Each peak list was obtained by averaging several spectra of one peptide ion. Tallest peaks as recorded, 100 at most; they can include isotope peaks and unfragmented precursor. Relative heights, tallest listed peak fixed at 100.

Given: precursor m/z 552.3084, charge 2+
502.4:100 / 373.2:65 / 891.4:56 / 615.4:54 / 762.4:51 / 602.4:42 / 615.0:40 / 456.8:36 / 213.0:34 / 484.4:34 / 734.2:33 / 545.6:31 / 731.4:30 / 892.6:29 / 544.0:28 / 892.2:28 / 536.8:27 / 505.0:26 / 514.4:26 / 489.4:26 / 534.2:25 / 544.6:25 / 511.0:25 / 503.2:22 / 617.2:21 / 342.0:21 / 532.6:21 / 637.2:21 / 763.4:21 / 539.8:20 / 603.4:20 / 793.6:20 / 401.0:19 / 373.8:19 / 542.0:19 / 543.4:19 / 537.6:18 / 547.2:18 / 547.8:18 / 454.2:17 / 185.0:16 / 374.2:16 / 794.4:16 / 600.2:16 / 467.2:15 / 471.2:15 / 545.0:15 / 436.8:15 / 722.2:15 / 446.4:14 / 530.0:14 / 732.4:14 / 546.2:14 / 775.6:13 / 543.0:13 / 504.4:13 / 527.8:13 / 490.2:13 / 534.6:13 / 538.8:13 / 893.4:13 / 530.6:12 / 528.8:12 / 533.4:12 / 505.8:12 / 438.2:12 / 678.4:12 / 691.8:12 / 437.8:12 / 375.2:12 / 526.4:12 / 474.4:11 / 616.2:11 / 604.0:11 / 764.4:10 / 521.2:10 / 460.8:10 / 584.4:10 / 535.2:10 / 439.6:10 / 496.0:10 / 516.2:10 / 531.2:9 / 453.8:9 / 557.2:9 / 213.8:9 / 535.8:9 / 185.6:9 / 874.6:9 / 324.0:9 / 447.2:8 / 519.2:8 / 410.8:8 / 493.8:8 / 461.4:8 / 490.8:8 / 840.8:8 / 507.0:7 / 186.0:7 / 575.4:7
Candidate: VLEFLEPTR
P(correct): 0.99
PTMs: none | Cleavages seen: 5 of 8 | Protein match: Proteasome activator complex subunit 4B (psme4b, F1R2X6) | Position in protein: 991-999
Interpreted peaks:
213.0: b2
342.0: b3
373.2: y3
461.4: a4
489.4: b4
493.8: y8-H2O²⁺
502.4: y4
503.2: y4 M+1
543.4: prec-H2O²⁺
602.4: b5
603.4: b5 M+1
615.4: y5
731.4: b6
732.4: b6 M+1
762.4: y6
763.4: y6 M+1
891.4: y7

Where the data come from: The specimen is from Danio rerio. Fragmentation used: CID. MS2 resolution: low (0.5 m/z tolerance).